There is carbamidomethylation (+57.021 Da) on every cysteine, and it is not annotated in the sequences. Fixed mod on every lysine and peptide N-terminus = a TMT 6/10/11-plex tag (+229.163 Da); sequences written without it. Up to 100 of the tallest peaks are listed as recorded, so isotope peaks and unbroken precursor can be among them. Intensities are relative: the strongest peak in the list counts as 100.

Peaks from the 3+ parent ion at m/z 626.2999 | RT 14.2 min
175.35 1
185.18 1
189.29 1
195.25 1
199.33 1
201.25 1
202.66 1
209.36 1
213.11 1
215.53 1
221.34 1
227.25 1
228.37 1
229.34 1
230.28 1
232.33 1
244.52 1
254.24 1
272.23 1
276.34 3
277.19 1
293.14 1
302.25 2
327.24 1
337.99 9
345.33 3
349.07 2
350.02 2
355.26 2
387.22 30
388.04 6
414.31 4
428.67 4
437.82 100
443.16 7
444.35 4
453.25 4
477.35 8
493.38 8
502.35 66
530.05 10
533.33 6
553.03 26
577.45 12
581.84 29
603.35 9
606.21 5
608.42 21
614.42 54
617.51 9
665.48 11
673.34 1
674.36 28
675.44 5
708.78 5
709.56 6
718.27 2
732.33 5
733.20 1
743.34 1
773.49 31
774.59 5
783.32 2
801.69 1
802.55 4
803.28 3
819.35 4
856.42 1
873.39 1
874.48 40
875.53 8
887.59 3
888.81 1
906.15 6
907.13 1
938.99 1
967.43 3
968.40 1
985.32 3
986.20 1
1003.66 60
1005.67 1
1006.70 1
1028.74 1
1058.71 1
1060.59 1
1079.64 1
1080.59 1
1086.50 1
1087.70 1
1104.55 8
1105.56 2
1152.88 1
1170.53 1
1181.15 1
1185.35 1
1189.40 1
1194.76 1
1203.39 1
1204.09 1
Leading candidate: SQSAAVTPSSTTSS[+79.9663]TR, probability 0.40; or SQSAAVTPSSTTS[+79.9663]STR, probability 0.20; or SQSAAVTPSSTT[+79.9663]SSTR, probability 0.10; or SQSAAVTPSSTTSST[+79.9663]R, probability 0.10
The peaks do not settle the modification site.
From protein: Proteasomal ubiquitin receptor ADRM1 (ADRM1, Q16186); Taxon: Homo sapiens
Explained peaks (top candidate): 276.34: y2; 337.99: b5++; 345.33: y3-H3PO4; 387.22: b6++; 437.82: b7++; 443.16: y3; 453.25: y9-H3PO4++; 477.35: b8-H2O++; 493.38: y9-H2O++; 502.35: y9++; 530.05: y4 or b9++; 533.33: y5-H3PO4; 553.03: y10++; 603.35: b4; 665.48: b12-H2O++; 674.36: b5 or b12++; 732.33: y6; 733.20: y6 isotope; 773.49: b6; 774.59: b6 isotope; 819.35: y7; 874.48: b7; 875.53: b7 isotope; 985.32: y9-H2O; 986.20: y9-H2O isotope; 1003.66: y9; 1104.55: y10

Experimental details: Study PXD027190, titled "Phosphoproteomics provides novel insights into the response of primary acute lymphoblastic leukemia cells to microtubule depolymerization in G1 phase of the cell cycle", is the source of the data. In terms of species, the sample is from Homo sapiens. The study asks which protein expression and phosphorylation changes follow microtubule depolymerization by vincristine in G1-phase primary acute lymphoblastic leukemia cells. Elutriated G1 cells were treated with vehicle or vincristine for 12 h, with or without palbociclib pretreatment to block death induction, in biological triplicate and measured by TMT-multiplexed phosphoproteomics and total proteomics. Conditions of this sample: strain: ALL-5 primary acute lymphoblastic leukemia cells; material: cells (G1 phase, elutriated); health: acute lymphoblastic leukemia; medium: Iscove's Modified Dulbecco's Medium with supplements; extract: phosphopeptide enriched (TiO2 and Fe-NTA). The proteins were cleaved with trypsin. The instrument was Orbitrap Fusion Lumos. Expect fragment mass errors of up to 0.5 m/z.